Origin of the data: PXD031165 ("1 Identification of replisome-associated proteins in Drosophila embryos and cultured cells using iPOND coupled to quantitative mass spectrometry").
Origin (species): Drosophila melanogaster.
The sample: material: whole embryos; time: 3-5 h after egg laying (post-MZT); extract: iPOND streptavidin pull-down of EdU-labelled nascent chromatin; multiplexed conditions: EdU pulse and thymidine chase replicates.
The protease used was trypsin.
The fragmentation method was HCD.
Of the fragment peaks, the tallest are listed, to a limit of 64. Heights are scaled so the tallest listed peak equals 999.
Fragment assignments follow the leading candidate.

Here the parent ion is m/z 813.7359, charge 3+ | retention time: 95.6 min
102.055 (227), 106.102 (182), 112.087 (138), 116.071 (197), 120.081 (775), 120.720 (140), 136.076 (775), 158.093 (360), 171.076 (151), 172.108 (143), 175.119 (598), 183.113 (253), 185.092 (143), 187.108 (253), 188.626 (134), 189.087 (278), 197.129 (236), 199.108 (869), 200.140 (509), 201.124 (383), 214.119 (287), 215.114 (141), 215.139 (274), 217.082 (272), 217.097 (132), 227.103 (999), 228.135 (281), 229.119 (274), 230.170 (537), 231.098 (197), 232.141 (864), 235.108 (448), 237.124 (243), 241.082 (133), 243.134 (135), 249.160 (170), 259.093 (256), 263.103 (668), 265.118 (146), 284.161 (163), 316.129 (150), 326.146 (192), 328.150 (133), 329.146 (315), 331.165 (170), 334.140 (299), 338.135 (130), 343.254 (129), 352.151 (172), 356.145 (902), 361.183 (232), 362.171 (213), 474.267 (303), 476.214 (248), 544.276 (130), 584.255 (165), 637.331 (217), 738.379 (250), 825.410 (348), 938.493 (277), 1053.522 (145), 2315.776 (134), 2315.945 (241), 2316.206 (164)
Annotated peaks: imm(E) at 102.055, imm(R-17) at 112.087, imm(F) at 120.081, imm(Y) at 136.076, y1-17 at 158.093, y1 at 175.119, y2-17 at 215.114, y2 at 232.141, a2 at 235.108, b2 at 263.103, int. DVN at 329.146, int. STY-18 at 334.140, int. PEE-18 at 338.135, int. STY at 352.151, int. PEE at 356.145, y3 at 361.183, b3 at 362.171, y4 at 474.267, b4 at 476.214, int. PEEID at 584.255, y5 at 637.331, y6 at 738.379, y7 at 825.410, y8 at 938.493, y9 at 1053.522
Best candidate: FDVNISELPEEIDLSTYIEGR
Posterior probability: 99%
Other contenders: -
Elemental formula: C108H167N25O39
Calculated mass: 2438.1853 Da
Error: +0.2 ppm
Share of listed intensity explained: 48%
Backbone bonds with an ion: 12 of 20
Observed mass: 2438.186 Da